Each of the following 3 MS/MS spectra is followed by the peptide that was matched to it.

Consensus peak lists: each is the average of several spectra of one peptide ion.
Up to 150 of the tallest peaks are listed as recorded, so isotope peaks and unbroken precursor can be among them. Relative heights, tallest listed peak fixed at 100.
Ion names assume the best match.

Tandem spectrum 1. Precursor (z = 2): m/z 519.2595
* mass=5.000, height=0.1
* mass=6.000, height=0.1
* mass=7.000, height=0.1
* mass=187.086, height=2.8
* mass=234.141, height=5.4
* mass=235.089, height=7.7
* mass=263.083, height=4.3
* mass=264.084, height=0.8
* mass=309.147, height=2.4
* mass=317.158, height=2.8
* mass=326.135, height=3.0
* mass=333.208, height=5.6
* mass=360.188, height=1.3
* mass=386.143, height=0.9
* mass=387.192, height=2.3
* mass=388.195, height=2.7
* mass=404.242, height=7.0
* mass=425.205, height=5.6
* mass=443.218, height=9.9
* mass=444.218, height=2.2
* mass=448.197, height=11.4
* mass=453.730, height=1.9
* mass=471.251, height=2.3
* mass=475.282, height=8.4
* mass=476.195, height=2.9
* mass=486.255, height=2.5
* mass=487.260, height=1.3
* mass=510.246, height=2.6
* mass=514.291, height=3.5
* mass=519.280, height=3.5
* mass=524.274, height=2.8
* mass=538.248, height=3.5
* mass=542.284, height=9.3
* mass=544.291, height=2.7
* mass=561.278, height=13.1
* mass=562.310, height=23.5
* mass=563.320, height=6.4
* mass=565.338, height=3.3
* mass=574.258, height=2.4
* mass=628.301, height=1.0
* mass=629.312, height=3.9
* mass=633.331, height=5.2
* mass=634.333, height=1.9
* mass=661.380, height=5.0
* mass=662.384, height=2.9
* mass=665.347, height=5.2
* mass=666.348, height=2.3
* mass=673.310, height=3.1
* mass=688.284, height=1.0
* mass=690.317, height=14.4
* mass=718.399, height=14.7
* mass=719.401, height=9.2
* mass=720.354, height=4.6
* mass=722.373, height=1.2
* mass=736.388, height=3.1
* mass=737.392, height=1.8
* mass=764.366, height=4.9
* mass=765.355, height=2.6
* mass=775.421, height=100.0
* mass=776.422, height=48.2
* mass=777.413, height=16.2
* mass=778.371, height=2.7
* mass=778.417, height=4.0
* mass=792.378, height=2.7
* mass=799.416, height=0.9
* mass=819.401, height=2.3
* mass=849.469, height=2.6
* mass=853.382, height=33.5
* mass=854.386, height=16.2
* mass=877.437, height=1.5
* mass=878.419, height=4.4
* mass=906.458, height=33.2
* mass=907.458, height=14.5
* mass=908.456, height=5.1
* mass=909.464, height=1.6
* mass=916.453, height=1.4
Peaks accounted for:
mz,ion
234.141,y2
333.208,y3
404.242,y4
475.282,y5
562.310,y6
661.380,y7
718.399,y8
775.421,y9
906.458,y10
453.730,y10++
263.083,b2
476.195,b5
544.291,y6-H2O
235.089,a2
448.197,a5
510.246,parent-H2O++
264.084,b2 M+1
563.320,y6 M+1
662.384,y7 M+1
719.401,y8 M+1
776.422,y9 M+1
777.413,y9 M+2
778.417,y9 M+3
907.458,y10 M+1
908.456,y10 M+2
909.464,y10 M+3
Match: MMGGVSAAVSK (very strong)
Explained intensity: 62%

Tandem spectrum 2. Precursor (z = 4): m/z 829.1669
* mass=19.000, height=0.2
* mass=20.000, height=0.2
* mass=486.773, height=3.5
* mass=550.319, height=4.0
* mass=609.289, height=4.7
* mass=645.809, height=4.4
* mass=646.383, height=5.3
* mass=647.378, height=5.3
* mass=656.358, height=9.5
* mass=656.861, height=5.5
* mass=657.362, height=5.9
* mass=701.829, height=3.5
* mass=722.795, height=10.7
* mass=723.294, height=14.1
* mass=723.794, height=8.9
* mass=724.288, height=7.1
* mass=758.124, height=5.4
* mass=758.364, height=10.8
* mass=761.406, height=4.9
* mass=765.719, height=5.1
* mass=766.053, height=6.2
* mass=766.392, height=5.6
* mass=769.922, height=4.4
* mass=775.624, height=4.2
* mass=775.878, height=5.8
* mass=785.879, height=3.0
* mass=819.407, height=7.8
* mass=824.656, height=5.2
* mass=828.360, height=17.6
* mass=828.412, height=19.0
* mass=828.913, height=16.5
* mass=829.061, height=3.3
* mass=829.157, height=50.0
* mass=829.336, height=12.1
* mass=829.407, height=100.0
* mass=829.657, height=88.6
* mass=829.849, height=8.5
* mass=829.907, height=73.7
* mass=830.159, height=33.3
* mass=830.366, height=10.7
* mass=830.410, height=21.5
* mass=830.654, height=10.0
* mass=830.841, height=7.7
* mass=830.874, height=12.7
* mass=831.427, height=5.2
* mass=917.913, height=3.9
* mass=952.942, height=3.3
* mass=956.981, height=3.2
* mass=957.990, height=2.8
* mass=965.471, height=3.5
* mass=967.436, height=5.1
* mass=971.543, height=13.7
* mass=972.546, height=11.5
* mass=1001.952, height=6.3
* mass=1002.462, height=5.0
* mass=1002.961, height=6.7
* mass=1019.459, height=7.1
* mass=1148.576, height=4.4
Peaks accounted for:
mz,ion
646.383,y6
761.406,y7
971.543,y9
550.319,y10++
656.358,y12++
769.922,y15++
956.981,y18++
765.719,y21+++
775.624,y28++++
609.289,b6
1019.459,b9
830.874,b14++
1001.952,b18++
824.656,parent-H2O++++
829.157,parent++++
656.861,y12++ M+1
657.362,y12++ M+2
766.053,y21+++ M+1
766.392,y21+++ M+2
775.878,y28++++ M+1
829.407,parent++++ M+1
829.657,parent++++ M+2
829.907,parent++++ M+3
972.546,y9 M+1
1002.462,b18++ M+1
1002.961,b18++ M+2
Match: LTAHDALC[Carbamidomethyl]HPWVC[Carbamidomethyl]VDGVAPDKPLDSAVLTR (strong)
Explained intensity: 62%

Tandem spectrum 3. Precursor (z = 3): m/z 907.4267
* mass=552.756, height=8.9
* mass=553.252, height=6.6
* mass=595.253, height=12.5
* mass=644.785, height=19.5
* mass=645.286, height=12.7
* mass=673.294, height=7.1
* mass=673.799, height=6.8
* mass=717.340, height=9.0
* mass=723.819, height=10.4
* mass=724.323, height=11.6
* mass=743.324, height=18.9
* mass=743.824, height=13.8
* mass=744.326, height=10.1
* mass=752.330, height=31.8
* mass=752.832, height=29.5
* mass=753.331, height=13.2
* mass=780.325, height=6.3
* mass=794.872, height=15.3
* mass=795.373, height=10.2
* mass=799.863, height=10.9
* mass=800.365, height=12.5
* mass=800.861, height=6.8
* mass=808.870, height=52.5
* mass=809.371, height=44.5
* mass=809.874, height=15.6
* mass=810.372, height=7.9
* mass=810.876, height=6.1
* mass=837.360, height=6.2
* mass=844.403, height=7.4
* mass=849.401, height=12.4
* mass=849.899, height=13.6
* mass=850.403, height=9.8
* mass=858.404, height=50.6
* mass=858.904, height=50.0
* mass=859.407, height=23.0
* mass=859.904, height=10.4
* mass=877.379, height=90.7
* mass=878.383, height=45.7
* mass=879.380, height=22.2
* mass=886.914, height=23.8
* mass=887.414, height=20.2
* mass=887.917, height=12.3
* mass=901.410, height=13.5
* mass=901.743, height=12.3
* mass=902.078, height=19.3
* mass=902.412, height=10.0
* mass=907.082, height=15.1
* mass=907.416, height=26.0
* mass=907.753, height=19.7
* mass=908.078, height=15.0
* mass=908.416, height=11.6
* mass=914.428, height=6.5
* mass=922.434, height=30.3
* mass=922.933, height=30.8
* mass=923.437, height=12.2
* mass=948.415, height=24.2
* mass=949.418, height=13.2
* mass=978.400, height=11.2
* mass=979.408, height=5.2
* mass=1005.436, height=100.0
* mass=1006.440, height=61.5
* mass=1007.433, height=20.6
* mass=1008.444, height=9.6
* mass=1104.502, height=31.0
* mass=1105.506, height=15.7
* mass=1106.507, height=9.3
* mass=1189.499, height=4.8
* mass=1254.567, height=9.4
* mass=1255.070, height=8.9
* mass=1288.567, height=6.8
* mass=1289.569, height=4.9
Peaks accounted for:
mz,ion
780.325,y7
877.379,y8
948.415,y9
1005.436,y10
1104.502,y11
552.756,y11++
978.400,b9
1189.499,b11
595.253,b11++
1288.567,b12
644.785,b12++
673.294,b13++
723.819,b14++
752.330,b15++
808.870,b16++
858.404,b17++
886.914,b18++
922.434,b19++
743.324,b15-H2O++
799.863,b16-H2O++
800.365,b16-NH3++
849.401,b17-H2O++
901.410,parent-H2O+++
907.416,parent+++
553.252,y11++ M+1
645.286,b12++ M+1
673.799,b13++ M+1
724.323,b14++ M+1
743.824,b15-H2O++ M+1
744.326,b15-H2O++ M+2
752.832,b15++ M+1
753.331,b15++ M+2
800.861,b16-NH3++ M+1
809.371,b16++ M+1
809.874,b16++ M+2
810.372,b16++ M+3
849.899,b17-H2O++ M+1
850.403,b17-H2O++ M+2
858.904,b17++ M+1
859.407,b17++ M+2
859.904,b17++ M+3
878.383,y8 M+1
879.380,y8 M+2
887.414,b18++ M+1
887.917,b18++ M+2
901.743,parent-H2O+++ M+1
902.078,parent-H2O+++ M+2
902.412,parent-H2O+++ M+3
907.753,parent+++ M+1
908.078,parent+++ M+2
908.416,parent+++ M+3
922.933,b19++ M+1
923.437,b19++ M+2
949.418,y9 M+1
979.408,b9 M+1
1006.440,y10 M+1
1007.433,y10 M+2
1008.444,y10 M+3
1105.506,y11 M+1
1106.507,y11 M+2
1289.569,b12 M+1
Match: NVGSFDKDDPNVGTGLVGAPAC[Carbamidomethyl]GDVMK (strong)
Explained intensity: 93%

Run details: The specimen is from Zea mays. These are CID spectra.